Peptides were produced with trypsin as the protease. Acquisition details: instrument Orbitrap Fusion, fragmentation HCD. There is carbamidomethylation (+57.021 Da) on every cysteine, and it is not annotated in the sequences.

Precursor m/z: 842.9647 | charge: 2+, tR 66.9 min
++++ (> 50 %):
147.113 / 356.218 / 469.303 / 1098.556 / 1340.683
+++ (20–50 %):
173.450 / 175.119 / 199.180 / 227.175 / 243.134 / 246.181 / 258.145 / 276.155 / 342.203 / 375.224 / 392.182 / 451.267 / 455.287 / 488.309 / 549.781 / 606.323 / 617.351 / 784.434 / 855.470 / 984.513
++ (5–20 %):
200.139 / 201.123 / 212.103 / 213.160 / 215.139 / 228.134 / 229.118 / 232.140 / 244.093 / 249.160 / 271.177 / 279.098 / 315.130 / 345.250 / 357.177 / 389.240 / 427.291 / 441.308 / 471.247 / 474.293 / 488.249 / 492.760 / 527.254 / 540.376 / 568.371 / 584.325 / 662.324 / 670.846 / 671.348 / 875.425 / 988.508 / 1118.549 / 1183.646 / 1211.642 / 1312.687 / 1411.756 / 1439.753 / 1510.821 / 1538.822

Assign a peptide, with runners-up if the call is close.
- INRETGLAENIEVVK, 98%

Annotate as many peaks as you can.
147.113 y1 | 246.181 y2 | 345.250 y3 | 474.293 y4 | 228.134 b2 | 671.348 b6 | 784.434 b7 | 855.470 b8 | 984.513 b9 | 492.760 b9 2+ | 1098.556 b10 | 549.781 b10 2+ | 1211.642 b11 | 606.323 b11 2+ | 1340.683 b12 | 670.846 b12 2+ | 1439.753 b13 | 1538.822 b14 | 200.139 a2 | 1183.646 a11 | 1312.687 a12 | 1411.756 a13 | 1510.821 a14 | 315.130 int(AEN) | 342.203 int(IEV) | 357.177 int(ENI)

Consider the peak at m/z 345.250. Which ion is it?
m/z 345.250 represents y3, namely the last 3 residues (VVK), charge 1+.

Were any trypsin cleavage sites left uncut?
Cleavage did not occur after R3; the total is 1.

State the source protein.
Permease, YjgP/YjgQ family (HMPREF0397_0165, D5RAD0), residues 167 to 181.